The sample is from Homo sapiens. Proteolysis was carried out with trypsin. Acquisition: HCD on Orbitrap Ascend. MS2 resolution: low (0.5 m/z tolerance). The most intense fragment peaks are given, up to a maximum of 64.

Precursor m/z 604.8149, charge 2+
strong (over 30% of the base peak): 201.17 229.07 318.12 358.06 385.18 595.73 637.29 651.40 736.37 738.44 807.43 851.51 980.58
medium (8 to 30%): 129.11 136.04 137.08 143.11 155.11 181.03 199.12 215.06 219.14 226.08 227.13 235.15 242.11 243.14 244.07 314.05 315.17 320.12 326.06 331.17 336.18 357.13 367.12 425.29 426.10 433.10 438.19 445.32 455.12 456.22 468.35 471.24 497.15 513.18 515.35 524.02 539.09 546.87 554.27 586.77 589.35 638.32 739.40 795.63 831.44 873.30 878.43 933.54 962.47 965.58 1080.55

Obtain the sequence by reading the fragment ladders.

The neutral mass of the precursor (m/z 604.8149, 2+) is 1207.615 Da.

y ladder (C-terminus first), start = water + proton (19.018):
y? 155.11: +136.09 = a gap (residues unknown)
y? 226.08: +70.97 = A
y? 425.29: +199.21 = possibly A + K/Q (order not shown)
y? 554.27: +128.98 = E
y? 651.40: +97.13 = P
y? 738.44: +87.04 = S
y? 851.51: +113.07 = L/I
y? 980.58: +129.07 = E
Mass difference, last y ion to MH+: 228.04 = possibly D + L/I, or E + V, or M + P, or N + N (order not shown)

b series (read from the N-terminus; start 1.007, a proton):
b2 229.07: +228.06 = possibly D + L/I, or E + V, or M + P, or N + N (order not shown)
b3 358.06: +128.99 = E
b4 471.24: +113.18 = L/I

Together the steps give [228.06]ELSPE[199.21]A[136.09], with each open stretch written as its mass. Any L could be I.

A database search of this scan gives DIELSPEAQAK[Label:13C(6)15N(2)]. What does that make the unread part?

Gap 228.06 -> DI (228.111)
Gap 199.21 -> AQ (199.096)
Gap 136.09 -> K[Label:13C(6)15N(2)] (136.109)
The peptide's calculated mass is 1207.618 Da.

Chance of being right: 0.99
Peak identities:
y1-18: 137.08
y1: 155.11
a2: 201.17
y2: 226.08
b2: 229.07
y3-18: 336.18
b3: 358.06
y4: 425.29
b4: 471.24
y5: 554.27
prec-18^2: 595.73
b6-18: 637.29
b6-18 M+1: 638.32
y6: 651.40
y7: 738.44
y7 M+1: 739.40
y8: 851.51
y9-18: 962.47
y9: 980.58